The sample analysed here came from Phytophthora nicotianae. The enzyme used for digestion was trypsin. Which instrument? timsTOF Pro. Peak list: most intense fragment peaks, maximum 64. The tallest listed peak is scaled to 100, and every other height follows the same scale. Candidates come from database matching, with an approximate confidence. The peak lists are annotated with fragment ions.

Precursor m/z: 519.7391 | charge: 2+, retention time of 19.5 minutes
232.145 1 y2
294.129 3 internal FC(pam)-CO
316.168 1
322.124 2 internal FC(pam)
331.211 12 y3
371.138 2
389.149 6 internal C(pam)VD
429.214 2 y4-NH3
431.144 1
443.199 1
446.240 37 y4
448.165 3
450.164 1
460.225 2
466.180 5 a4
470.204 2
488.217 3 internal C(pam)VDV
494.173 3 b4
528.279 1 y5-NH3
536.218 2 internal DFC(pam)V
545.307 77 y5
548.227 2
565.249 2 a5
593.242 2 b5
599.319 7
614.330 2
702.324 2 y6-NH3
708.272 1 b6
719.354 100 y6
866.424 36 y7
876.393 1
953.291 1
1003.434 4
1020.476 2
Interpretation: GDFC(pam)VDVGR [90%]
PTMs: propionamide on C4
Calculated monoisotopic mass: 1037.4600 Da
Precursor mass error: +3.5 ppm
Matched intensity: 90%
Cleavages seen: 6 of 8
Taxon: Phytophthora nicotianae
Observed mass: 1037.464 Da